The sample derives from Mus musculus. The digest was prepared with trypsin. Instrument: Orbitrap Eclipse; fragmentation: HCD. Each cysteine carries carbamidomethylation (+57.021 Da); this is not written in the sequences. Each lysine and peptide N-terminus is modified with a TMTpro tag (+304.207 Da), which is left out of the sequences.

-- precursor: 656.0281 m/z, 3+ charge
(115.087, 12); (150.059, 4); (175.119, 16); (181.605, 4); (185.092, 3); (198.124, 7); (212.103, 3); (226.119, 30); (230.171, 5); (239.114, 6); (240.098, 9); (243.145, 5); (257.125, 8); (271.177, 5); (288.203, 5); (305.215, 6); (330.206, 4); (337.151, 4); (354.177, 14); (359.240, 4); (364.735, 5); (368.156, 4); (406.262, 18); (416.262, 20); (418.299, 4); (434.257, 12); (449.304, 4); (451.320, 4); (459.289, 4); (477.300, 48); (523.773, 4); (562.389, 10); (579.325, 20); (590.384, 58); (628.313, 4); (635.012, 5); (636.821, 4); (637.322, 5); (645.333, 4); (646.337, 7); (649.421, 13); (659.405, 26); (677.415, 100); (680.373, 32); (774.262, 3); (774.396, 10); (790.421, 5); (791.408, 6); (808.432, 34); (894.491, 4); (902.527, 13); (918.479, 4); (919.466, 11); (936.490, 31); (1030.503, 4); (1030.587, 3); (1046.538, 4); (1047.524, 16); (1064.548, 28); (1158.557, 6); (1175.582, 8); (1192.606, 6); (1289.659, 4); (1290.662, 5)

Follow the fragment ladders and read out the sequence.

Precursor m/z 656.0281, charge 3+, neutral mass 1965.062 Da.

Start at 19.018 (water plus a proton) and follow the y series from the C-terminus:
y1 175.119: +156.101 = R
y2 288.203: +113.084 = L/I
y3 359.240: +71.037 = A
y4 416.262: +57.022 = G
y5 579.325: +163.063 = Y
y6 680.373: +101.048 = T
y7 808.432: +128.059 = Q
y8 936.490: +128.058 = Q
y9 1064.548: +128.058 = Q
y10 1192.606: +128.058 = Q
y11 1289.659: +97.053 = P
Intact peptide (MH+) less the final y ion: 676.41 = an unresolved gap

b ions, from the N-terminus, starting at a proton (1.007):
b1 406.262: +405.255 = T with the terminal +304.21
b2 477.300: +71.038 = A
b3 590.384: +113.084 = L/I
b4 677.415: +87.031 = S
b6 902.527: +225.112 = a gap that may be P + Q (this step gives no order)
b7 1030.587: +128.060 = Q

Record: peptide TALSPQQQQTYGAIR, matched; mass 1965.060 Da, calculated. The steps do not tell L from I, so the letters chosen there are not shown by the ladders.

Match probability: 99%
Peak labels: b4 at 677.415 | b3 at 590.384 | b2 at 477.300 | y7 at 808.432 | y6 at 680.373 | y8 at 936.490 | int PQ at 226.119 | y9 at 1064.548 | b4-H2O at 659.405 | y4 at 416.262 | y5 at 579.325 | b1 at 406.262 | y9-NH3 at 1047.524 | y1 at 175.119 | int PQQ at 354.177 | a4 at 649.421 | b6 at 902.527 | y8-NH3 at 919.466 | a3 at 562.389 | y10-NH3 at 1175.582 | int QQ at 257.125 | int PQ-CO at 198.124 | y7-NH3 at 791.408 | whole tag at 305.215 | y10 at 1192.606 | y2 at 288.203 | y2-NH3 at 271.177 | y7-H2O at 790.421 | y11-NH3²⁺+i at 637.322 | y11+i at 1290.662 | y9-H2O at 1046.538 | y11-NH3²⁺ at 636.821 | a2 at 449.304 | b2-H2O at 459.289 | y11 at 1289.659 | y3 at 359.240 | y9-H2O²⁺ at 523.773 | y8-H2O at 918.479 | y11²⁺ at 645.333 | b7 at 1030.587 | int SP at 185.092